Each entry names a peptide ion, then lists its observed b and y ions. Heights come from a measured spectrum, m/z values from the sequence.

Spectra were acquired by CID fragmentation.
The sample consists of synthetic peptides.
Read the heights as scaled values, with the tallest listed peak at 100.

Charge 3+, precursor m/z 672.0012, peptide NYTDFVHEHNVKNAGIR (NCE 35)
-----
(278.114 19) <b2>,
(288.203 1) <y2>,
(329.703 2) <y6(2+)>,
(345.224 3) <y3>,
(379.161 9) <b3>,
(379.238 9) <y7(2+)>,
(416.262 4) <y4>,
(436.259 7) <y8(2+)>,
(439.196 1) <b7(2+)>,
(494.188 7) <b4>,
(503.717 1) <b8(2+)>,
(504.789 22) <y9(2+)>,
(530.305 20) <y5>,
(569.310 18) <y10(2+)>,
(572.246 7) <b9(2+)>,
(629.268 12) <b10(2+)>,
(637.839 82) <y11(2+)>,
(641.257 10) <b5>,
(658.399 19) <y6>,
(678.802 4) <b11(2+)>,
(687.373 18) <y12(2+)>,
(740.325 5) <b6>,
(742.849 7) <b12(2+)>,
(757.468 9) <y7>,
(760.908 71) <y13(2+)>,
(799.871 2) <b13(2+)>,
(818.421 100) <y14(2+)>,
(835.390 3) <b14(2+)>,
(871.511 10) <y8>,
(877.384 6) <b7>,
(920.442 7) <b16(2+)>,
(1006.427 5) <b8>,
(1008.570 5) <y9>,
(1137.612 2) <y10>,
(1143.485 3) <b9>,
(1257.528 1) <b10>,
(1356.597 1) <b11>
-----

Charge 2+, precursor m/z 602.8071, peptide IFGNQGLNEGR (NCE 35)
-----
(175.119 1) <y1>,
(232.140 12) <y2>,
(261.160 19) <b2>,
(294.659 1) <y5(2+)>,
(318.181 4) <b3>,
(323.169 1) <y6(2+)>,
(361.183 11) <y3>,
(387.199 5) <y7(2+)>,
(432.224 8) <b4>,
(444.220 3) <y8(2+)>,
(472.731 16) <y9(2+)>,
(475.226 35) <y4>,
(546.265 61) <y10(2+)>,
(560.283 15) <b5>,
(588.310 11) <y5>,
(617.304 2) <b6>,
(645.331 70) <y6>,
(730.388 5) <b7>,
(773.390 21) <y7>,
(844.431 3) <b8>,
(887.433 10) <y8>,
(944.454 100) <y9>,
(973.474 5) <b9>,
(1030.495 1) <b10>,
(1091.523 4) <y10>
-----

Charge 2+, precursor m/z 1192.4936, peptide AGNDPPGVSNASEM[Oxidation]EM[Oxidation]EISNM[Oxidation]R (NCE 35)
-----
(358.136 1) <b4>,
(436.197 1) <y3>,
(455.188 1) <b5>,
(523.229 4) <y4>,
(552.241 1) <b6>,
(609.263 1) <b7>,
(636.313 1) <y5>,
(702.776 1) <y11(2+)>,
(708.331 4) <b8>,
(738.294 1) <y12(2+)>,
(765.356 1) <y6>,
(795.316 1) <y13(2+)>,
(795.363 1) <b9>,
(838.832 1) <y14(2+)>,
(909.406 1) <b10>,
(912.391 1) <y7>,
(916.877 1) <y16(2+)>,
(965.403 1) <y17(2+)>,
(980.443 2) <b11>,
(1013.929 100) <y18(2+)>,
(1041.434 1) <y8>,
(1067.475 1) <b12>,
(1071.443 3) <y19(2+)>,
(1128.464 3) <y20(2+)>,
(1156.975 1) <y21(2+)>,
(1196.518 1) <b13>,
(1317.512 1) <y10>,
(1343.553 1) <b14>,
(1404.544 3) <y11>,
(1472.596 1) <b15>,
(1475.581 1) <y12>,
(1589.624 2) <y13>,
(1619.631 1) <b16>,
(1676.656 7) <y14>,
(1748.674 1) <b17>,
(1775.724 1) <y15>,
(1832.746 1) <y16>,
(1861.758 2) <b18>,
(1929.799 2) <y17>,
(1948.790 1) <b19>
-----

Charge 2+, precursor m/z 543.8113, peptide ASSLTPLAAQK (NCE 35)
-----
(159.076 1) <b2>,
(246.108 4) <b3>,
(275.171 2) <y2>,
(314.195 3) <y6(2+)>,
(346.208 5) <y3>,
(359.193 13) <b4>,
(364.719 1) <y7(2+)>,
(417.246 4) <y4>,
(421.261 2) <y8(2+)>,
(460.240 30) <b5>,
(464.777 10) <y9(2+)>,
(508.293 7) <y10(2+)>,
(530.330 2) <y5>,
(557.293 1) <b6>,
(627.382 100) <y6>,
(670.377 3) <b7>,
(728.430 61) <y7>,
(741.414 5) <b8>,
(812.451 5) <b9>,
(841.514 15) <y8>,
(928.546 13) <y9>,
(940.510 7) <b10>,
(1015.578 1) <y10>
-----

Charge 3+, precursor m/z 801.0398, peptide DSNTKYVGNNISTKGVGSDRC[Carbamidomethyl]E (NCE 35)
-----
(290.113 1) <y4(2+)>,
(308.091 1) <y2>,
(317.109 2) <b3>,
(355.161 1) <b6(2+)>,
(362.140 1) <y6(2+)>,
(418.157 9) <b4>,
(433.206 1) <b8(2+)>,
(440.185 1) <y8(2+)>,
(464.192 18) <y3>,
(490.228 1) <b9(2+)>,
(504.232 7) <y9(2+)>,
(546.252 4) <b5>,
(547.249 4) <b10(2+)>,
(554.756 4) <y10(2+)>,
(579.219 4) <y4>,
(598.272 9) <y11(2+)>,
(603.791 4) <b11(2+)>,
(647.307 2) <b12(2+)>,
(654.814 4) <y12(2+)>,
(666.251 8) <y5>,
(709.315 10) <b6>,
(711.836 4) <y13(2+)>,
(723.273 46) <y6>,
(761.878 2) <b14(2+)>,
(768.857 12) <y14(2+)>,
(790.389 10) <b15(2+)>,
(808.384 5) <b7>,
(822.341 14) <y7>,
(839.923 4) <b16(2+)>,
(846.902 44) <y16(2+)>,
(865.405 2) <b8>,
(868.434 2) <b17(2+)>,
(879.362 80) <y8>,
(911.950 3) <b18(2+)>,
(928.434 100) <y17(2+)>,
(969.464 13) <b19(2+)>,
(979.448 4) <b9>,
(992.481 27) <y18(2+)>,
(1007.457 12) <y9>,
(1043.005 11) <y19(2+)>,
(1047.514 2) <b20(2+)>,
(1093.491 7) <b10>,
(1100.027 1) <y20(2+)>,
(1108.505 9) <y10>,
(1127.530 1) <b21(2+)>,
(1143.543 1) <y21(2+)>,
(1195.537 23) <y11>,
(1206.575 6) <b11>,
(1293.607 3) <b12>,
(1308.621 2) <y12>,
(1394.655 3) <b13>,
(1422.664 1) <y13>,
(1522.750 1) <b14>,
(1536.707 1) <y14>,
(1593.729 1) <y15>,
(1692.797 1) <y16>
-----

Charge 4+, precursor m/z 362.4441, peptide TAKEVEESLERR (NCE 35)
-----
(166.114 5) <y2(2+)>,
(173.092 7) <b2>,
(175.119 1) <y1>,
(215.618 1) <b4(2+)>,
(230.635 2) <y3(2+)>,
(263.812 1) <y6(3+)>,
(265.153 2) <b5(2+)>,
(287.177 3) <y4(2+)>,
(301.187 5) <b3>,
(306.826 5) <y7(3+)>,
(329.674 11) <b6(2+)>,
(330.693 20) <y5(2+)>,
(331.220 8) <y2>,
(339.849 3) <y8(3+)>,
(394.195 2) <b7(2+)>,
(395.214 69) <y6(2+)>,
(424.886 1) <b11(3+)>,
(425.561 84) <y10(3+)>,
(430.230 3) <b4>,
(437.711 2) <b8(2+)>,
(449.241 100) <y11(3+)>,
(459.736 28) <y7(2+)>,
(460.263 12) <y3>,
(494.253 1) <b9(2+)>,
(509.270 5) <y8(2+)>,
(529.298 5) <b5>,
(573.791 13) <y9(2+)>,
(637.839 1) <y10(2+)>,
(658.341 1) <b6>,
(660.379 1) <y5>,
(787.383 1) <b7>,
(987.499 1) <b9>
-----

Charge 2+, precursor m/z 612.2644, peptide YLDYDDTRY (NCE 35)
-----
(182.081 1) <y1>,
(277.155 22) <b2>,
(338.182 2) <y2>,
(392.182 19) <b3>,
(416.677 1) <y6(2+)>,
(439.230 13) <y3>,
(474.191 1) <y7(2+)>,
(521.727 18) <b8(2+)>,
(530.733 1) <y8(2+)>,
(554.257 10) <y4>,
(555.245 7) <b4>,
(669.284 23) <y5>,
(670.272 10) <b5>,
(785.299 7) <b6>,
(832.347 27) <y6>,
(886.346 1) <b7>,
(947.374 100) <y7>,
(1042.448 6) <b8>,
(1060.458 4) <y8>
-----

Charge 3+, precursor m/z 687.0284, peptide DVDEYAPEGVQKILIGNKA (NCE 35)
-----
(215.103 3) <b2>,
(218.150 1) <y2>,
(308.195 1) <y6(2+)>,
(330.130 4) <b3>,
(332.193 1) <y3>,
(364.737 1) <y7(2+)>,
(389.214 2) <y4>,
(428.784 1) <y8(2+)>,
(459.172 5) <b4>,
(492.814 1) <y9(2+)>,
(502.298 3) <y5>,
(542.348 1) <y10(2+)>,
(570.859 3) <y11(2+)>,
(615.382 7) <y6>,
(622.235 8) <b5>,
(635.380 1) <y12(2+)>,
(666.309 1) <b12(2+)>,
(693.273 1) <b6>,
(719.425 45) <y14(2+)>,
(722.851 1) <b13(2+)>,
(728.466 1) <y7>,
(779.393 3) <b14(2+)>,
(790.325 1) <b7>,
(800.956 49) <y15(2+)>,
(835.935 2) <b15(2+)>,
(856.561 1) <y8>,
(865.478 16) <y16(2+)>,
(919.368 1) <b8>,
(921.468 1) <b17(2+)>,
(922.991 100) <y17(2+)>,
(972.525 1) <y18(2+)>,
(976.389 1) <b9>,
(984.620 1) <y9>,
(985.515 1) <b18(2+)>,
(1075.458 1) <b10>,
(1083.688 1) <y10>,
(1140.710 1) <y11>,
(1203.516 1) <b11>,
(1269.753 1) <y12>,
(1331.611 1) <b12>,
(1366.805 1) <y13>,
(1444.695 1) <b13>,
(1557.780 1) <b14>,
(1670.864 1) <b15>,
(1727.885 1) <b16>
-----

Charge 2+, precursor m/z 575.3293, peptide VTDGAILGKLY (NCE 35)
-----
(182.081 27) <y1>,
(201.123 5) <b2>,
(295.165 24) <y2>,
(297.186 1) <y5(2+)>,
(316.150 3) <b3>,
(373.172 2) <b4>,
(389.247 1) <y7(2+)>,
(417.758 1) <y8(2+)>,
(423.260 12) <y3>,
(428.250 6) <b9(2+)>,
(444.209 16) <b5>,
(480.282 76) <y4>,
(484.792 19) <b10(2+)>,
(525.795 3) <y10(2+)>,
(557.293 40) <b6>,
(593.366 54) <y5>,
(670.377 47) <b7>,
(706.450 37) <y6>,
(727.398 9) <b8>,
(777.487 5) <y7>,
(834.508 8) <y8>,
(855.493 42) <b9>,
(949.535 23) <y9>,
(968.578 100) <b10>,
(1050.583 2) <y10>
-----